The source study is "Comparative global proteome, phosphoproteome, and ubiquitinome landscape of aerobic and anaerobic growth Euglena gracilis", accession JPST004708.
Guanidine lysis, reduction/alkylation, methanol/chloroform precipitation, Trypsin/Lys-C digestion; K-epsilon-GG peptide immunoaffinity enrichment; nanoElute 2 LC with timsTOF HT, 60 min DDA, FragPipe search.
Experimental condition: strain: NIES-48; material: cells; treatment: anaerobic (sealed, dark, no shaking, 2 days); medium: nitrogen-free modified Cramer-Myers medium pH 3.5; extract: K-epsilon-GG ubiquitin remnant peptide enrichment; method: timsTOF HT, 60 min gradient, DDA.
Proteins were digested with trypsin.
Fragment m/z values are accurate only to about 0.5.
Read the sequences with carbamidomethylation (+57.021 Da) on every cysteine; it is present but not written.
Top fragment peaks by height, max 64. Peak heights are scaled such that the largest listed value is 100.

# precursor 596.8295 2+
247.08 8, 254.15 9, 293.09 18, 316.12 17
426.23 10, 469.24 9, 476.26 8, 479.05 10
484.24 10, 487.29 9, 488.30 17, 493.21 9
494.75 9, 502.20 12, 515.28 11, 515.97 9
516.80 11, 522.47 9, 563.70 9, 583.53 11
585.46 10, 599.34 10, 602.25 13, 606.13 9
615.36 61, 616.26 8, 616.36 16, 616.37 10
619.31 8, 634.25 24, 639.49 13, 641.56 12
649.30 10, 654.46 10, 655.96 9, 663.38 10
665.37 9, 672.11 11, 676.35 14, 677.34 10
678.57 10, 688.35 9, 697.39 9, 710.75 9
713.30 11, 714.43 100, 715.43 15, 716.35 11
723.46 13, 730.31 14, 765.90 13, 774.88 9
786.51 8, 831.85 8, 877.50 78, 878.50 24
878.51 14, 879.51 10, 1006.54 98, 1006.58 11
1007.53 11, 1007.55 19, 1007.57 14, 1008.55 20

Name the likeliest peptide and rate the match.
SVEYVQNLLK [0.99]

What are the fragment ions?
b3: 316.12
b4: 479.05
y4: 487.29
y5: 615.36
y5 13C: 616.26
b6-H2O: 688.35
y6-NH3: 697.39
y6: 714.43
y6 13C: 715.43
y7: 877.50
y7 13C: 878.50
y8: 1006.54